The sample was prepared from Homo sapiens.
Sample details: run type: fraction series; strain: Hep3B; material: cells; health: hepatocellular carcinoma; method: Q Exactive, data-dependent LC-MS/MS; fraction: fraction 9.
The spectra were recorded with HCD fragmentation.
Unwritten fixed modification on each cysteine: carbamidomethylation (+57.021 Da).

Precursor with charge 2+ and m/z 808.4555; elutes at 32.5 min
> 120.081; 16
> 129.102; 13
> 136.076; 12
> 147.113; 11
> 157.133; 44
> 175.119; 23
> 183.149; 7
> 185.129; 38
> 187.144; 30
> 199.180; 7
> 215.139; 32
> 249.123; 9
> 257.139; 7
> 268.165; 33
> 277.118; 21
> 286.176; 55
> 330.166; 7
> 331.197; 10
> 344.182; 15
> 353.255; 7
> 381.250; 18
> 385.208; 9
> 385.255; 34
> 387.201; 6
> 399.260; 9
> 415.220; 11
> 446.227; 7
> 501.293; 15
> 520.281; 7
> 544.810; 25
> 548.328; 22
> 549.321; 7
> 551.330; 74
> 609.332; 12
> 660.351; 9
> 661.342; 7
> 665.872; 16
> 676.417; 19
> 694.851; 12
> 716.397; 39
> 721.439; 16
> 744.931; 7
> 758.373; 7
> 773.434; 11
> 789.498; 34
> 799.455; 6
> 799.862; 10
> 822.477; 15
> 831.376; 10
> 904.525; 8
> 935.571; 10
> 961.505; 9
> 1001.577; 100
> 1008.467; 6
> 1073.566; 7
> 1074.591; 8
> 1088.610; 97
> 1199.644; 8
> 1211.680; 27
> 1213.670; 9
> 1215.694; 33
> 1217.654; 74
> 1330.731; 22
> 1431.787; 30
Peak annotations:
m/z 175.119: y1 +R
m/z 385.255: y3 +PL
m/z 676.417: y5 +KY
m/z 789.498: y6 +I
m/z 904.525: y7 +D
m/z 1001.577: y8 +P
m/z 501.293: y8 2+
m/z 1088.610: y9 +S
m/z 544.810: y9 2+
m/z 1217.654: y10 +E
m/z 609.332: y10 2+
m/z 1330.731: y11 +L
m/z 665.872: y11 2+
m/z 1431.787: y12 +T
m/z 716.397: y12 2+
m/z 185.129: b2 +AI
m/z 286.176: b3 +T
m/z 399.260: b4 +L
m/z 1199.644: y10-H2O
m/z 268.165: b3-H2O
m/z 381.250: b4-H2O
m/z 157.133: a2
m/z 799.455: p-H2O 2+
m/z 187.144: internal IT-CO
m/z 215.139: internal IT
m/z 330.166: internal LES
m/z 344.182: internal TLE
m/z 136.076: Imm-Y
ID: AITLESPDIKYPLR
Assignment confidence: almost certain
Other possibilities: none close
Mods: none | Theoretical neutral mass: 1614.8981 Da | Cleavages seen: 10 of 13 | From protein: NADH-cytochrome b5 reductase 3 (CYB5R3, P00387) | Residues: 33-46 | Organism: Homo sapiens | Order not shown by the fragments: A1-I2, K10-Y11, P12-L13